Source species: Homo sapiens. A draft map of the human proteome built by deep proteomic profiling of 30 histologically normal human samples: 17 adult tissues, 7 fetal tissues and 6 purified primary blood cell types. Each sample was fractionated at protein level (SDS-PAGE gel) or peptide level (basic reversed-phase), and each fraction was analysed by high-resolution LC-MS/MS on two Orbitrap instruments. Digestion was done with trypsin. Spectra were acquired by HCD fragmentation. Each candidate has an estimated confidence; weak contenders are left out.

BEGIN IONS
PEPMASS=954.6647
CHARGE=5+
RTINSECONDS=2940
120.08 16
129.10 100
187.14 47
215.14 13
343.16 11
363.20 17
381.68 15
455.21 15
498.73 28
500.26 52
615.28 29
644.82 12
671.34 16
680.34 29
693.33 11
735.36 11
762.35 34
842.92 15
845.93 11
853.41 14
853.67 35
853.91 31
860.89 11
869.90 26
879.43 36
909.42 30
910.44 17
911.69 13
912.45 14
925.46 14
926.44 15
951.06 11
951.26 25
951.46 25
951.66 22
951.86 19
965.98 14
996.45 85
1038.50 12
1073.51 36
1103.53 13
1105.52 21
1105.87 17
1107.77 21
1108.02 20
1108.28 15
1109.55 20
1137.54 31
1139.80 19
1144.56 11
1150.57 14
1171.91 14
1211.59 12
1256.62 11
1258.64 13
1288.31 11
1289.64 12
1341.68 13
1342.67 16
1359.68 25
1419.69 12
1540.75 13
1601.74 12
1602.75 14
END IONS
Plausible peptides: {"TLKKDEENDSKAPPHELTEEEKQQILHSEEFLSFFDHSTR": "strong"}
PTMs: none
Elemental formula: C208H318N56O73
Precursor error: -0.5 ppm
Explained intensity: 62%
Species: Homo sapiens
Neutral mass: 4768.287 Da
Residues whose order the peaks leave open: T1-L2, K3-D9, S10-K11, P13-H15, L17-I25, S28-E29, S38-R40
Identified fragments:
120.08 immonium F
187.14 a2
215.14 b2
363.20 y3
381.68 y6++
455.21 y7++
498.73 y8++
500.26 y4
615.28 y5
644.82 b11++
671.34 b12-H2O++
680.34 b12++
693.33 y11++
762.35 y6
845.93 b15++
860.89 y14-H2O++
869.90 y14++
909.42 y7
910.44 b16++
926.44 y15++
951.06 precursor-H2O^5
951.26 precursor-NH3^5
951.46 precursor-NH3^5 M+1
951.66 precursor-NH3^5 M+2
951.86 precursor-NH3^5 M+3
996.45 y8
1038.50 y17-NH3++
1073.51 b9
1109.55 y9
1137.54 y28+++
1171.91 b30+++
1256.62 y10
1258.64 b32+++
1341.68 b12-H2O
1342.67 b12-NH3
1359.68 b12
1601.74 y13
1602.75 y13 M+1